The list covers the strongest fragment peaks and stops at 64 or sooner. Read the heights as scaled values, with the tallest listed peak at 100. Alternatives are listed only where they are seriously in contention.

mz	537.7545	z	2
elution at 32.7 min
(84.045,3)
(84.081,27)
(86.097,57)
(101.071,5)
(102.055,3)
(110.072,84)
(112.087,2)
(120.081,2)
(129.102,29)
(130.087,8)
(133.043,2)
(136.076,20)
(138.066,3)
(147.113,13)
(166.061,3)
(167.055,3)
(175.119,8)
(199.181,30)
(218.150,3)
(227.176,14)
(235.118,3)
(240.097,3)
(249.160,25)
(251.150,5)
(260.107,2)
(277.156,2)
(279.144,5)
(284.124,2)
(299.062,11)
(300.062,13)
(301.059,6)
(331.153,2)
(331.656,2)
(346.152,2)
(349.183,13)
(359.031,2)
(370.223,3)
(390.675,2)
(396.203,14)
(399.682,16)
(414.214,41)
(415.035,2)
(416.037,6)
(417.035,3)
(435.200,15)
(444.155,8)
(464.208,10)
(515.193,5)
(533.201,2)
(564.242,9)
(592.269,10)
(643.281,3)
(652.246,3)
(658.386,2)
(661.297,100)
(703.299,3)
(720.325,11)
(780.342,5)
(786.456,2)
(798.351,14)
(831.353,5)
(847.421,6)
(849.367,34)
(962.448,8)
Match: YIHPEGC(+57.02)AK
Reliability: 0.99
Modifications: carbamidomethylation on C7 | Calculated monoisotopic mass: 1073.4964 Da | Precursor mass error: -1.8 ppm | Explained intensity: 69% | Backbone bonds with an ion: 6 of 8 | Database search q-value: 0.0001 | Measured neutral mass: 1073.494 Da | Order taken from the database: Y1-I2, G6-C7
Marked peaks: 84.045: E-H2O immonium, 84.081: K-NH3 immonium, 86.097: L/I immonium, 102.055: E immonium, 110.072: H immonium, 129.102: y1-H2O, 130.087: y1-NH3, 133.043: C(cam) immonium, 136.076: Y immonium, 147.113: y1, 218.150: y2, 235.118: internal HP, 249.160: a2, 251.150: internal IH, 277.156: b2, 284.124: internal PEG, 331.153: y6²⁺, 390.675: y7-H2O²⁺, 396.203: b3-H2O, 399.682: y7²⁺, 414.214: b3, 435.200: y4, 444.155: internal PEGC(+57.02), 515.193: internal PEGC(+57.02)A, 564.242: y5, 643.281: y6-H2O, 661.297: y6, 780.342: y7-H2O, 798.351: y7

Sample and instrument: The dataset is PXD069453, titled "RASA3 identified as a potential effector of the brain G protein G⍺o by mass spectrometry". Source organism: Mus musculus. Experimental condition: material: whole brain lysate immunoprecipitate; treatment: control IgG IP; extract: gel plug in-gel tryptic digest. Digested with trypsin. Acquisition was done on Q Exactive Plus.